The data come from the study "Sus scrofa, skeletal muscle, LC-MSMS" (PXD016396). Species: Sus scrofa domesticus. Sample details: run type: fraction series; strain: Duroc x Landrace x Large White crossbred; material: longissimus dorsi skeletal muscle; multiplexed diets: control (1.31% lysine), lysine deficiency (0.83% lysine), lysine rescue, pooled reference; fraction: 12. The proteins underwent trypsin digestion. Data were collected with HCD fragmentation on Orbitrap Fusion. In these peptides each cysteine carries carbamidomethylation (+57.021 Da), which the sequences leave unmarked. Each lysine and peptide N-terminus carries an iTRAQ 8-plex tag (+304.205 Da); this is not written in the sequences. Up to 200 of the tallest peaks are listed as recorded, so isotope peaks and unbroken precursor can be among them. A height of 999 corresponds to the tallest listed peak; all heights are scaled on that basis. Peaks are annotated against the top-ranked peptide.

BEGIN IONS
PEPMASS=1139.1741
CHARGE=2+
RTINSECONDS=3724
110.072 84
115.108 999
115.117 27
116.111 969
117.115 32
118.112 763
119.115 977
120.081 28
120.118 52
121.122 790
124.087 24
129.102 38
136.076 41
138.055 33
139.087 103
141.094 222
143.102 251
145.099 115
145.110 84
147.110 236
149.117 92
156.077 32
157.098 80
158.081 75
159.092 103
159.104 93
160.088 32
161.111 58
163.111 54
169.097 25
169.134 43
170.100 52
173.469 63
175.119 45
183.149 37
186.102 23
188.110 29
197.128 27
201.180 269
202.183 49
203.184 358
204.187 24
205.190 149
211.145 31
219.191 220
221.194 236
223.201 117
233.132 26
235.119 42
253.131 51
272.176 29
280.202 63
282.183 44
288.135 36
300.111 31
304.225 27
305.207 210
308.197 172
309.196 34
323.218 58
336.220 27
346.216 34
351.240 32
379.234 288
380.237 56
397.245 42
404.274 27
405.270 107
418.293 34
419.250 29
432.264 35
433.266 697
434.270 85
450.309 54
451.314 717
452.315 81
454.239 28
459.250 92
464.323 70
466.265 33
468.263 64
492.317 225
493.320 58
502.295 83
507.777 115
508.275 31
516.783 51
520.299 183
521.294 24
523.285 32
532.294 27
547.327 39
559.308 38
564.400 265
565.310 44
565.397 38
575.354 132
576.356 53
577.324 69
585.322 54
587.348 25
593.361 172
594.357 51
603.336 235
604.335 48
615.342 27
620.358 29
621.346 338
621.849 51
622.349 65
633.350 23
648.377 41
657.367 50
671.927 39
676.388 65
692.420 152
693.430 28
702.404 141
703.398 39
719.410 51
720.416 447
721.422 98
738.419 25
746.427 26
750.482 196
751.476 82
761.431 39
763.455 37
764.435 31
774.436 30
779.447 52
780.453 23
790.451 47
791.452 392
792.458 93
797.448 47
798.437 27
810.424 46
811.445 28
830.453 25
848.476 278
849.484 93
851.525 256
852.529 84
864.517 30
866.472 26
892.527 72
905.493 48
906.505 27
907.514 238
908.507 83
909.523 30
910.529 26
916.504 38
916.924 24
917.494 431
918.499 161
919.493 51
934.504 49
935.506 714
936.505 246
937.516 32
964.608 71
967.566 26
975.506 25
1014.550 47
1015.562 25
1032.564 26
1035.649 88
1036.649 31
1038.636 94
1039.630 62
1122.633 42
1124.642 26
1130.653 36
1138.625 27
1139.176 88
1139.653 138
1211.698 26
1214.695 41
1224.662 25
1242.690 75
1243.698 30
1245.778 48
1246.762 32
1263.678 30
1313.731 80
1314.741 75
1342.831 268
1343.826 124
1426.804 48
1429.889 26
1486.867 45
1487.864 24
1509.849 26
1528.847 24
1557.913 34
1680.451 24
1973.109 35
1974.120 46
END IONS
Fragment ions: 451.314 y1+ +K, 564.400 y2+ +L, 750.482 y3+ +W, 851.525 y4+ +T, 964.608 y5+ +I, 1035.649 y6+ +A, 1245.778 y8+ +PI, 1342.831 y9+ +P, 671.927 y9++, 1486.867 y11+ +GS, 1557.913 y12+ +A, 433.266 b1+ +Q, 520.299 b2+ +S, 621.346 b3+ +T, 720.416 b4+ +V, 791.452 b5+ +A, 848.476 b6+ +G, 935.506 b7+ +S, 1032.564 b8+ +P, 1242.690 b10+ +PI, 1313.731 b11+ +A, 1426.804 b12+ +I, 502.295 b2-H2O+, 603.336 b3-H2O+, 702.404 b4-H2O+, 703.398 b4-NH3+, 774.436 b5-NH3+, 830.453 b6-H2O+, 917.494 b7-H2O+, 1014.550 b8-H2O+, 1509.849 b13-H2O+, 405.270 a1+, 593.361 a3+, 692.420 a4+, 763.455 a5+, 907.514 a7+, 1214.695 a10+, 1130.653 precursor-NH3++, 1139.176 precursor++, 183.149 int PI-CO, 211.145 int PI, 288.135 int TW, 308.197 int PPI, 379.234 int PPIA, 492.317 int PPIAI, 159.092 Imm-W, 115.108 reporter ion, 115.117 reporter ion, 116.111 reporter ion, 117.115 reporter ion, 118.112 reporter ion, 119.115 reporter ion, 120.118 reporter ion, 121.122 reporter ion, 380.237 int PPIA 13C, 434.270 b1+ 13C, 452.315 y1+ 13C, 493.320 int PPIAI 13C, 604.335 b3-H2O+ 13C, 622.349 b3+ 13C, 693.430 a4+ 13C, 721.422 b4+ 13C, 792.458 b5+ 13C, 849.484 b6+ 13C, 852.529 y4+ 13C, 918.499 b7-H2O+ 13C, 936.505 b7+ 13C, 937.516 b7+ 13C2, 1015.562 b8-H2O+ 13C, 1036.649 y6+ 13C, 1243.698 b10+ 13C, 1314.741 b11+ 13C, 1343.826 y9+ 13C, 1487.864 y11+ 13C
ID: QSTVAGSPPIAITWLK (0.99)
Precursor mass error: -0.8 ppm | Cleavages seen: 14 of 15 | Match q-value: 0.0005 | Observed mass: 2276.334 Da | Stretches of unproven order: P9-I10